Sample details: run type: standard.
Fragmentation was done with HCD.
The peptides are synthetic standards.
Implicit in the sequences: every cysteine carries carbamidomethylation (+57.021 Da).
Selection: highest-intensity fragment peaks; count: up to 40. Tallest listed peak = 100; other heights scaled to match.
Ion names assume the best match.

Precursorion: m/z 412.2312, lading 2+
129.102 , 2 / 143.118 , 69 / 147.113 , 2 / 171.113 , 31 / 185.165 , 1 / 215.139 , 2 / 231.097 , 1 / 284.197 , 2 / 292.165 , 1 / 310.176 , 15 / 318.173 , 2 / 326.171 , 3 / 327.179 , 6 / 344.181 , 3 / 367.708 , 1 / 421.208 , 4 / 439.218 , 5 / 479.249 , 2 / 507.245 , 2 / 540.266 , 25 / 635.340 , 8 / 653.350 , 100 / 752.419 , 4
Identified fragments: 147.113 (y1 +K), 310.176 (y2 +Y), 439.218 (y3 +E), 540.266 (y4 +T), 653.350 (y5 +L), 327.179 (y5^2), 752.419 (y6 +V), 171.113 (b2 +AV), 284.197 (b3 +L), 129.102 (y1-18), 292.165 (y2-18), 421.208 (y3-18), 635.340 (y5-18), 318.173 (y5-18^2), 367.708 (y6-18^2), 143.118 (a2), 215.139 (int LT), 231.097 (int TE), 326.171 (int LTE-18), 344.181 (int LTE), 507.245 (int LTEY)
Matches:
- AVLTEYK (99%)
PTMs: none
Chemical formula: C38H62N8O12
Mass error: -1.1 ppm
Intensity explained: 99%
Neutral mass: 822.448 Da
Order not shown by the fragments: none